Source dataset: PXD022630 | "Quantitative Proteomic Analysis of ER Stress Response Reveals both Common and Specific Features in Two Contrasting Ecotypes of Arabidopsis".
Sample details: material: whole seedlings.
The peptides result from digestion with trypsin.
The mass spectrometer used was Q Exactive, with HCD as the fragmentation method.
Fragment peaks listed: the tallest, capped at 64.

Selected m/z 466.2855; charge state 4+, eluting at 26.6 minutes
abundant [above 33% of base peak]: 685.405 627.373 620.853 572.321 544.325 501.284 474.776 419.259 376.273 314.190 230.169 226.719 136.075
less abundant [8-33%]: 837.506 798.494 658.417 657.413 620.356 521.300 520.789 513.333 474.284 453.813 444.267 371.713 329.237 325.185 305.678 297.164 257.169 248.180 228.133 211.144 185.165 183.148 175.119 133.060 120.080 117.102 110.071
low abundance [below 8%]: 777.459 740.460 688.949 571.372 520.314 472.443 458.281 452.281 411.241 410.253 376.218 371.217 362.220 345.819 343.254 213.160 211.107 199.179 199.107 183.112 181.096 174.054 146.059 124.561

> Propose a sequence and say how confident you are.
[TMT6plex]-VDGALIVQPINHK[TMT6plex] - 99%

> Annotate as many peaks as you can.
376.27  y1+
513.33  y2+
257.17  y2++
627.37  y3+
314.19  y3++
740.46  y4+
837.51  y5+
419.26  y5++
329.24  b1+
444.27  b2+
501.28  b3+
572.32  b4+
685.41  b5+
798.49  b6+
305.68  y3-NH3++
362.22  y4-NH3++
474.78  y6-NH3++
544.33  a4+
657.41  a5+
183.15  int. PI-CO
185.17  int. IV-CO
211.14  int. PI
213.16  int. IV
228.13  int. VQ
325.19  int. VQP
110.07  immonium H
230.17  whole tag

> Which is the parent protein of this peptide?
Catalytic/ hydrolase (At2g35440, Q682E0), residues 105 to 117 (shared; other genes: 5).

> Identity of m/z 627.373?
The signal at m/z 627.373 is annotated y3+: the last 3 residues (NHK), charge 1+.

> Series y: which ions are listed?
y1, y2, y3, y4 and y5.